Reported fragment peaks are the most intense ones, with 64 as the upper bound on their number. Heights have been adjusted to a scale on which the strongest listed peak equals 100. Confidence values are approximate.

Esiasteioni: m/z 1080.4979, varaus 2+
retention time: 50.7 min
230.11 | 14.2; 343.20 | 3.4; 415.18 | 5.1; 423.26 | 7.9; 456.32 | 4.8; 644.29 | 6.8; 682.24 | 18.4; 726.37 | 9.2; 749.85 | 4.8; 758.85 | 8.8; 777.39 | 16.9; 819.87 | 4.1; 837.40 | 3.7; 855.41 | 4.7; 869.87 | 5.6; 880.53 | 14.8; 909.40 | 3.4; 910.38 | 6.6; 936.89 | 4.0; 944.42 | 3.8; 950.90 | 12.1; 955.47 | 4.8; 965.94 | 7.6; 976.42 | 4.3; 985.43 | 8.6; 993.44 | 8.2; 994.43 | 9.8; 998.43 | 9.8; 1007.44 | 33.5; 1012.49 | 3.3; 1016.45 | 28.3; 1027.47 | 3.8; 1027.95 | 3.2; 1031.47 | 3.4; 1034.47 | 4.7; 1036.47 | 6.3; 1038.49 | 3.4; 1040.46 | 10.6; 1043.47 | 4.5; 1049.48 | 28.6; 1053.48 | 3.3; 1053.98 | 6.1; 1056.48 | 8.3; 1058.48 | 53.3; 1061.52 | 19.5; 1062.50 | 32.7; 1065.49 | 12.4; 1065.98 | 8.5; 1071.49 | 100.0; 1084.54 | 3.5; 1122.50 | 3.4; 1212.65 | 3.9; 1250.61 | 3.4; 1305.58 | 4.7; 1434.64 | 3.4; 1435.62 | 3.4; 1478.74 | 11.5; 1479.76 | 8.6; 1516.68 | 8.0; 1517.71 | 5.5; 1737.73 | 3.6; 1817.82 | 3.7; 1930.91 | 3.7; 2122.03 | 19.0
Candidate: none found
Neutral mass: 2158.981 Da

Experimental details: The study covers Homo sapiens and Mus musculus. The digestion used trypsin. Instrument | Q Exactive.